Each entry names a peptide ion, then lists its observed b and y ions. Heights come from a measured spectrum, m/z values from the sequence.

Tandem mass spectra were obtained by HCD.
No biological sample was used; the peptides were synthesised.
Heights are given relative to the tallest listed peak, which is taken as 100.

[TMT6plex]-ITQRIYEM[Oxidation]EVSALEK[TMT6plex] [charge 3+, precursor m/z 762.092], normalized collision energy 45
343.254	44	b1
364.734	12	b4++
376.276	100	y1
421.276	4	b5++
444.302	15	b2
502.808	5	b6++
505.318	30	y2
567.329	17	b7++
572.361	10	b3
618.402	20	y3
689.440	17	y4
728.462	4	b4
776.472	28	y5
875.540	11	y6
1004.583	4	y7
1133.652	6	b7

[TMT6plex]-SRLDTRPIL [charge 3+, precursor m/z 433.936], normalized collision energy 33
132.102	21	y1
237.155	18	b2++
342.239	6	y3
351.211	100	b4++
401.735	9	b5++
414.253	9	y7++
479.785	6	b6++
528.312	6	b7++
599.388	41	y5
714.414	9	y6
827.499	3	y7

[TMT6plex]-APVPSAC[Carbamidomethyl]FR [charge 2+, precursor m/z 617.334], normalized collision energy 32
175.119	11	y1
301.207	74	b1
322.187	3	y2
369.174	4	y6++
398.260	4	b2
482.218	1	y3
497.328	24	b3
553.255	1	y4
640.287	2	y5
681.413	5	b5
737.340	24	y6
752.450	10	b6
836.408	3	y7
912.481	9	b7
933.461	100	y8
1059.549	5	b8

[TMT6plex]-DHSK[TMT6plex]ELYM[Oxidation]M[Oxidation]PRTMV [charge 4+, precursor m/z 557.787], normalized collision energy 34
118.086	8	y1
241.632	12	b2++
285.148	9	b3++
302.168	1	y5++
309.520	19	b4+++
345.197	16	b1
352.534	100	b5+++
390.229	50	b6+++
444.583	22	b7+++
449.203	1	y7++
463.777	12	b4++
482.256	11	b2
493.595	4	b8+++
506.276	2	y4
528.298	58	b5++
569.288	2	b3
584.840	49	b6++
603.328	17	y5
626.992	1	b11+++
660.674	2	b12+++
666.372	32	b7++
704.354	4	b13+++
739.889	2	b8++
750.364	3	y6
897.399	4	y7
1060.462	1	y8

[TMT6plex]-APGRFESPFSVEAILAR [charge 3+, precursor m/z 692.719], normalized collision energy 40
175.119	82	y1
246.156	12	y2
301.207	48	b1
306.195	22	b4++
359.240	11	y3
379.729	2	b5++
429.756	1	y8++
444.250	24	b6++
455.282	10	b3
472.324	12	y4
487.766	13	b7++
536.293	3	b8++
543.361	44	y5
551.816	2	y10++
609.827	13	b9++
611.383	1	b4
653.343	46	b10++
672.404	29	y6
702.877	30	b11++
733.388	1	y13++
767.399	100	b12++
771.472	18	y7
802.917	65	b13++
811.438	2	y14++
839.949	1	y15++
858.504	43	y8
887.494	4	b6
888.476	31	y16++
916.001	3	b15++
951.520	10	b16++
974.526	3	b7
1005.573	23	y9
1102.625	50	y10
1189.658	29	y11
1218.647	2	b9
1305.679	5	b10
1318.700	9	y12
1404.747	2	b11
1465.769	10	y13
1533.790	4	b12
1604.827	3	b13

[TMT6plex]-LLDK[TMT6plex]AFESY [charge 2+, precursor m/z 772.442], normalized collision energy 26
182.081	2	y1
269.113	3	y2
343.254	20	b1
456.338	11	b2
464.815	12	b4++
500.334	18	b5++
571.365	52	b3
573.868	30	b6++
638.389	100	b7++
681.905	50	b8++
973.519	30	y6
999.660	2	b5
1088.546	7	y7
1146.729	1	b6
1201.630	11	y8

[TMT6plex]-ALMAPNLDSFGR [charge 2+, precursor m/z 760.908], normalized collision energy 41
175.119	32	y1
232.140	7	y2
301.207	77	b1
379.209	9	y3
414.291	81	b2
466.241	100	y4
545.332	73	b3
581.268	8	y5
616.369	63	b4
694.352	5	y6
808.395	3	y7
827.465	19	b6
905.448	23	y8
940.549	2	b7
976.485	13	y9
1055.576	6	b8
1107.525	12	y10
1142.608	2	b9
1220.609	9	y11

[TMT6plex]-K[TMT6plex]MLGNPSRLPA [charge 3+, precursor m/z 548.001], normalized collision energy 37
187.108	68	y2
294.218	29	b1++
300.192	7	y3
320.692	4	y6++
359.738	36	b2++
416.280	29	b3++
444.791	25	b4++
501.812	100	b5++
543.325	7	y5
550.339	4	b6++
587.428	4	b1
593.855	29	b7++
640.378	29	y6
754.421	4	y7
811.442	25	y8
924.526	7	y9
1002.617	7	b5
1055.567	11	y10